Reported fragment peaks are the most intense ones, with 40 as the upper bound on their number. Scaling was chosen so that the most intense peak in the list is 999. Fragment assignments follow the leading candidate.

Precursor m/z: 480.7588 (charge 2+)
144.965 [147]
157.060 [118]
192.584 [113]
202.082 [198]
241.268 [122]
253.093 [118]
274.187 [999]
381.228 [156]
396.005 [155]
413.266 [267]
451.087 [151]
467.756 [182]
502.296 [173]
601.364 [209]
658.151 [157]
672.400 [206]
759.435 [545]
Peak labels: {"274.187": "y2", "502.296": "y4", "601.364": "y5", "672.400": "y6", "759.435": "y7", "202.082": "b2"}
Assignment: NSSAVLDVR
Estimated probability: 99%
Molecular formula: C39H69N13O15; Precursor mass error: -0.6 ppm; Share of listed intensity explained: 58%; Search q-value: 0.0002; Measured neutral mass: 959.503 Da

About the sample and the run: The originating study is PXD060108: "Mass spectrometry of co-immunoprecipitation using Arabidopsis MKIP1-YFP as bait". The sample derives from Arabidopsis thaliana. Soluble leaf proteins immunoprecipitated with anti-YFP µMACS beads; TCA precipitation, microwave trypsin digestion, optional Phoenix cleanup; nanoAcquity C18 90-min gradient, Q Exactive DDA top12 HCD; MaxQuant. Experimental condition: strain: Col-0; extract: anti-YFP co-immunoprecipitate. Enzyme: trypsin. Instrument used: Q Exactive. Multiply charged fragments may be listed at their singly charged m/z, since the data were charge-deconvoluted.